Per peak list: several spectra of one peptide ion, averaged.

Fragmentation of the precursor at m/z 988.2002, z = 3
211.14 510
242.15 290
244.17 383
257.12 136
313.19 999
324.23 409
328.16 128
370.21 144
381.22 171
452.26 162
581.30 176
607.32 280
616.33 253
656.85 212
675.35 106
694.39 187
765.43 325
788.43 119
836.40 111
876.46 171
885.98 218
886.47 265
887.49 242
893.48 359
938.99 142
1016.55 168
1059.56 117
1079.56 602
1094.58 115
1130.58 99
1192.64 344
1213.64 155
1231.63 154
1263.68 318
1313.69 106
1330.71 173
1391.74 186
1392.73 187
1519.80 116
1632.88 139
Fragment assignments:
211.14,b2
242.15,LQ internal
244.17,y2
257.12,QQ internal
313.19,QAL internal
324.23,b3
328.16,QQA internal
370.21,LQQ internal
381.22,y3
452.26,y4
581.30,y5
675.35,PLLGYM internal
694.39,y6
765.43,y7
788.43,b7
876.46,y8-NH3
893.48,y8
1016.55,b9
1079.56,y9
1130.58,b10
1192.64,y10
1213.64,b11-H2O
1231.63,b11
1263.68,y11
1313.69,b12-NH3
1330.71,b12
1391.74,y12
1392.73,y12 isotope
1519.80,y13
1632.88,y14
Proposed peptide: LPLLGYMVENTVLQQALWQALEAHPK
Match probability: 0.98
PTMs: none
Molecular formula: C137H216N34O37S
Calculated monoisotopic mass: 2961.5786 Da
Protein's organism: Escherichia coli

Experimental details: The sample derives from Escherichia coli. The method of fragmentation was HCD.